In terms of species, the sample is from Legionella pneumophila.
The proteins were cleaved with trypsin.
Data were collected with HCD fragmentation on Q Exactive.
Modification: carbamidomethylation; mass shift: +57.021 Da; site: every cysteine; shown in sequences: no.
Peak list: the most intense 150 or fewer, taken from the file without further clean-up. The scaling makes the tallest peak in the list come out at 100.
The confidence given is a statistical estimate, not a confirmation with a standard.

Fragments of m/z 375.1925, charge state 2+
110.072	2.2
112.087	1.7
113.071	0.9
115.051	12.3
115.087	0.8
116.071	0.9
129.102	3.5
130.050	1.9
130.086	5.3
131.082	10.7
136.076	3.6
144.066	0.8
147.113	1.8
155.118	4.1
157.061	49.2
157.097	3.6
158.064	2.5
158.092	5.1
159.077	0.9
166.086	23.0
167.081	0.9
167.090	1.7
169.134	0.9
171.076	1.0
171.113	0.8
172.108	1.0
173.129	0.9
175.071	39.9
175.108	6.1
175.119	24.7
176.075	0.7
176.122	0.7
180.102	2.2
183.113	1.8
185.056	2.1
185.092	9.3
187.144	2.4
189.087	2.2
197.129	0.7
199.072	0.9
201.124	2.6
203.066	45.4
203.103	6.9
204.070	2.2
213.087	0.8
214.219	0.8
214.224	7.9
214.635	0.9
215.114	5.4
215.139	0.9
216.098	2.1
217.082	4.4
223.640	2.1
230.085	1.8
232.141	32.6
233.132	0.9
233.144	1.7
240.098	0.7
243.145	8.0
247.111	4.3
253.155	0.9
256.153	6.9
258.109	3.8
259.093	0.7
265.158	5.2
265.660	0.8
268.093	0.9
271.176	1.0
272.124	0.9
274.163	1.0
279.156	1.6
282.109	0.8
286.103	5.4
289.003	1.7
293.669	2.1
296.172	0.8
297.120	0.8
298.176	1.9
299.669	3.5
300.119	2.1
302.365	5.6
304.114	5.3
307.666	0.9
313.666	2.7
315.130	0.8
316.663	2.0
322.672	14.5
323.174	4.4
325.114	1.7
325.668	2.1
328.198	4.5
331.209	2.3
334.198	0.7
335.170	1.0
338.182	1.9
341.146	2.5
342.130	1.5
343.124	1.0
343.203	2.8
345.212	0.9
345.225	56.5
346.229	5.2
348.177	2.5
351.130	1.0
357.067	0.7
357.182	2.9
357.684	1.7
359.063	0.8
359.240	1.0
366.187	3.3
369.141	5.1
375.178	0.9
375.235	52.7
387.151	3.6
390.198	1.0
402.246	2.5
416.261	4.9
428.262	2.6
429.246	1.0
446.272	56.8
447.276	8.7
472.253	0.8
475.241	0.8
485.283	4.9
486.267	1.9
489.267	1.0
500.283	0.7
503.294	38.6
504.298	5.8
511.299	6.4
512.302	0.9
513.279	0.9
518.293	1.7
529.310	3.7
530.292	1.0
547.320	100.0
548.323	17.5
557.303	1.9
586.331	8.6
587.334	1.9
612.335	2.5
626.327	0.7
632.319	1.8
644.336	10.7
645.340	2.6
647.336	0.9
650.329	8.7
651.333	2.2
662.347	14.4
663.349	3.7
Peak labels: y1 175.119 | y2 232.141 | y3 345.225 | y4 446.272 | y4++ 223.640 | y5 547.320 | y5++ 274.163 | y6 662.347 | b2 203.066 | b3 304.114 | y1-NH3 158.092 | y2-NH3 215.114 | y3-NH3 328.198 | y4-H2O 428.262 | y4-NH3 429.246 | y4-H2O++ 214.635 | y5-H2O 529.310 | y5-NH3 530.292 | y5-H2O++ 265.158 | y6-H2O 644.336 | y6-H2O++ 322.672 | b2-H2O 185.056 | b3-H2O 286.103 | b4-H2O 387.151 | a2 175.071 | prec-H2O++ 366.187 | int LG 171.113 | int TT-CO 175.108 | int TT-H2O 185.092 | int TL-CO 187.144 | int DT-CO 189.087 | int TL-H2O 197.129 | int DT-H2O 199.072 | int TT 203.103 | int TL 215.139 | int DT 217.082 | immonium R-NH3 112.087 | a2 isotope 176.075 | y1 isotope 176.122 | b2 isotope 204.070 | y2 isotope 233.144 | y5-H2O++ isotope 265.660 | y6-H2O++ isotope 323.174 | y3 isotope 346.229 | y4 isotope 447.276 | y5 isotope 548.323 | y6-H2O isotope 645.340 | y6 isotope 663.349
Putative IDs:
1. SDTTLGR (confidence 99%)
Elemental formula: C29H52N10O13
Cleavages seen: 6 of 6
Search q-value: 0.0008
Protein match: UPF0422 protein lpg2959 (lpg2959, Q5ZRC3)
Organism: Legionella pneumophila
Order taken from the database: none